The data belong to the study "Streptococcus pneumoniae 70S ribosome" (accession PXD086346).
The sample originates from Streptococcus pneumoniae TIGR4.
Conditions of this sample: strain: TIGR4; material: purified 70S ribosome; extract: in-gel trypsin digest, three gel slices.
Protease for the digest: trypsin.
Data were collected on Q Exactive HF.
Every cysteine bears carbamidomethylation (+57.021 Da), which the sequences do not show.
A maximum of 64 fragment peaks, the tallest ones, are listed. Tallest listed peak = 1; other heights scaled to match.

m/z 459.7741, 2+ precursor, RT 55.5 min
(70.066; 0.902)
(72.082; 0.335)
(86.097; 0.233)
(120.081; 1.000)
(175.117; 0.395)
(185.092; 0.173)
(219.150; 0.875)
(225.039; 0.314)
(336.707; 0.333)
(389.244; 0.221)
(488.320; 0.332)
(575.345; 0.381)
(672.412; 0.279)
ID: FVPSVLTR
P(correct): 99%
Mods: none; Chemical formula: C43H71N11O11; Calculated monoisotopic mass: 917.5335 Da; Error: +0.2 ppm; Matched intensity: 95%; Protein: Cof family protein (SP_1997, A0A0H2URU0); Residues: 129-136; Organism: Streptococcus pneumoniae; Neutral mass: 917.534 Da; Order taken from the database: F1-V2, L6-T7
Peak annotations:
(70.066; 0.902) [P immonium]
(72.082; 0.335) [V immonium]
(86.097; 0.233) [L/I immonium]
(120.081; 1.000) [F immonium]
(175.117; 0.395) [y1]
(185.092; 0.173) [int(PS)]
(219.150; 0.875) [a2]
(225.039; 0.314) [none]
(336.707; 0.333) [y6++]
(389.244; 0.221) [y3]
(488.320; 0.332) [y4]
(575.345; 0.381) [y5]
(672.412; 0.279) [y6]